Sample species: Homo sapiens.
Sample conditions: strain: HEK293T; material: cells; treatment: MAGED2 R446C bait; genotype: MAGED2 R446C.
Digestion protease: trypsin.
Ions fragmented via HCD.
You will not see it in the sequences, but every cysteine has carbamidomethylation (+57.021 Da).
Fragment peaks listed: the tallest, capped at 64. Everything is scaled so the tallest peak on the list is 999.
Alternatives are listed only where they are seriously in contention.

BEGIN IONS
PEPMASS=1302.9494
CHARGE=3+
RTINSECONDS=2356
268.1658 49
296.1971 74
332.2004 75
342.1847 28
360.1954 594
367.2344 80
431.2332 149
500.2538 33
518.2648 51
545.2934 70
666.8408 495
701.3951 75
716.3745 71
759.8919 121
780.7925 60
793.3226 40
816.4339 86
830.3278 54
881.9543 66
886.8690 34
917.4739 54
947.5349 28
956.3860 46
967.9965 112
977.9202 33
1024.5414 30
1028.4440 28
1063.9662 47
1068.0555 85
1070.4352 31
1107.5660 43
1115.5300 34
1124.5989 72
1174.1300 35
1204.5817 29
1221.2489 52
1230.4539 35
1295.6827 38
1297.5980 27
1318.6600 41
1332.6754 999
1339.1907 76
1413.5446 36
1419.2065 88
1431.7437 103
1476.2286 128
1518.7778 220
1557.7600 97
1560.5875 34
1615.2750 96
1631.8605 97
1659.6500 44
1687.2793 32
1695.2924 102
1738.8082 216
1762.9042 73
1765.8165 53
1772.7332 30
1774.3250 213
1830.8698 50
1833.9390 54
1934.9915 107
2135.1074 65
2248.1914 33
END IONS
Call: M(+15.99)VIASCDYNCSNEVLSITAMLSVPQCFVRPTEAK
How sure: firm
PTMs: oxidation on M1
Molecular formula: C165H268N44O55S5
Calculated monoisotopic mass: 3905.8130 Da
Intensity explained: 91%
Species: Homo sapiens
Peak identities:
- 1332.6754: y11
- 360.1954: b3
- 666.8408: y11^2
- 1518.7778: y13
- 1738.8082: y30^2
- 1774.3250: y31^2
- 431.2332: b4
- 1476.2286: y26^2
- 759.8919: y13^2
- 967.9965: y17^2
- 1934.9915: y17
- 1431.7437: y12
- 1695.2924: y29^2
- 1557.7600: y27^2
- 1631.8605: y14
- 1615.2750: y28^2
- 1419.2065: y25^2
- 816.4339: y14^2
- 1068.0555: y19^2
- 367.2344: b4-CH4SO
- 1339.1907: y24^2
- 701.3951: y6
- 332.2004: a3
- 296.1971: b3-CH4SO
- 1762.9042: y15
- 1124.5989: y20^2
- 716.3745: y12^2
- 545.2934: y5
- 881.9543: y15^2
- 2135.1074: y19
- 1833.9390: y16
- 917.4739: y16^2
- 1765.8165: y31-NH3^2
- 518.2648: b5
- 1830.8698: y32^2
- 956.3860: b8
- 1659.6500: b14
- 1107.5660: y9
- 793.3226: b7
- 1295.6827: y23^2
- 1174.1300: y21^2
- 1230.4539: b10
- 1560.5875: b13
- 500.2538: b5-H2O
- 2248.1914: y20
- 1070.4352: b9
- 1024.5414: y18^2
- 1772.7332: b15
- 947.5349: y8
- 342.1847: b3-H2O